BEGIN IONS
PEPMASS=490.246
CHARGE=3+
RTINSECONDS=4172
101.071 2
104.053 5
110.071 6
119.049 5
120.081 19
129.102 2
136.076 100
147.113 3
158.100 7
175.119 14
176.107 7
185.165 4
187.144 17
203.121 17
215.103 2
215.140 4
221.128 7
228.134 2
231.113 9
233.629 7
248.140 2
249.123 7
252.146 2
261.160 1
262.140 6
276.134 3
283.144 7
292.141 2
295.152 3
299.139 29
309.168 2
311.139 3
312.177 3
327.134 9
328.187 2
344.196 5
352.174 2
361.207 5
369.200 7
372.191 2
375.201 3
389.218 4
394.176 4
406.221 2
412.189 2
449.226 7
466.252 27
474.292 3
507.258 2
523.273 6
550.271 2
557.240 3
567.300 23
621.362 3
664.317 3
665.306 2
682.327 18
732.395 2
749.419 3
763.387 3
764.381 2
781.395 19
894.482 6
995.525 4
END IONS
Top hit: YYFTIVDTPGHR (confidence 0.99)
Formula: C69H97N17O19
Calculated mass: 1467.7147 Da
Share of listed intensity explained: 78%
Bond coverage: 10 of 11
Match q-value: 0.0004
Protein match: Elongation factor 1-alpha (tef1a2, D4GWR0)
Protein positions: 84-95
Species: Haloferax volcanii
Measured neutral mass: 1467.716 Da
Fragment matches: 110.071 is immonium H; 120.081 is immonium F; 136.076 is immonium Y; 175.119 is y1; 187.144 is int TI-28; 215.103 is int VD; 215.140 is int TI; 221.128 is int FT-28; 231.113 is int FT-18; 233.629 is y4^2; 249.123 is int FT; 283.144 is int YF-28; 292.141 is int PGH; 295.152 is y2-17; 299.139 is a2; 311.139 is int YF; 312.177 is y2; 327.134 is b2; 328.187 is int IVD; 352.174 is y3-17; 369.200 is y3; 394.176 is int YFT-18; 412.189 is int YFT; 449.226 is y4-17; 466.252 is y4; 550.271 is y5-17; 557.240 is b4-18; 567.300 is y5; 664.317 is y6-18; 665.306 is y6-17; 682.327 is y6; 763.387 is y7-18; 781.395 is y7; 894.482 is y8; 995.525 is y9

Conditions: The sample was taken from Haloferax volcanii. Conditions of this sample: material: cytoplasmic extract, nickel affinity eluate; extract: His6-tag co-affinity isolation, tryptic digest. enzyme=trypsin. Measured on LTQ Orbitrap Velos (HCD).